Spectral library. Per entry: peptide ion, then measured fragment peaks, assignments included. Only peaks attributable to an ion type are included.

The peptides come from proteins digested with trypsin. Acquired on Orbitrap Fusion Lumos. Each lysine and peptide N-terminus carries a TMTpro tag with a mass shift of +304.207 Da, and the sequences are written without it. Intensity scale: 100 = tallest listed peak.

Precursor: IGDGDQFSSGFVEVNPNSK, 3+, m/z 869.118
120.081	32.15 = imm. F,
212.103	4.69 = internal NP,
229.118	9.66 = internal VE,
292.129	3.82 = internal SGF,
305.215	5.61 = intact tag,
366.221	4.19 = y4-H2O++,
366.713	7.66 = y4-NH3++,
375.227	26.15 = y4++,
418.299	21.80 = b1,
432.248	4.01 = y5++,
451.320	15.69 = y1,
475.319	4.45 = b2,
538.352	26.61 = y2,
590.347	15.69 = b3,
635.369	6.82 = y3-NH3,
647.368	6.20 = b4,
652.395	17.58 = y3,
731.439	5.07 = y4-H2O,
732.423	6.85 = y4-NH3,
749.447	100.00 = y4,
762.395	29.49 = b5,
846.465	7.15 = y5-NH3,
862.458	3.48 = a6,
863.490	35.60 = y5,
890.453	58.54 = b6,
962.557	10.11 = y6,
1009.531	4.53 = a7,
1037.522	27.12 = b7,
1074.573	4.47 = y7-NH3,
1091.602	10.00 = y7,
1106.544	5.21 = b8-H2O,
1124.555	12.26 = b8,
1193.575	4.25 = b9-H2O,
1211.587	6.79 = b9,
1268.607	18.79 = b10,
1415.675	10.19 = b11,
1514.750	3.72 = b12,
1515.746	3.83 = b12 isotope
Estimated confidence: very high, 99%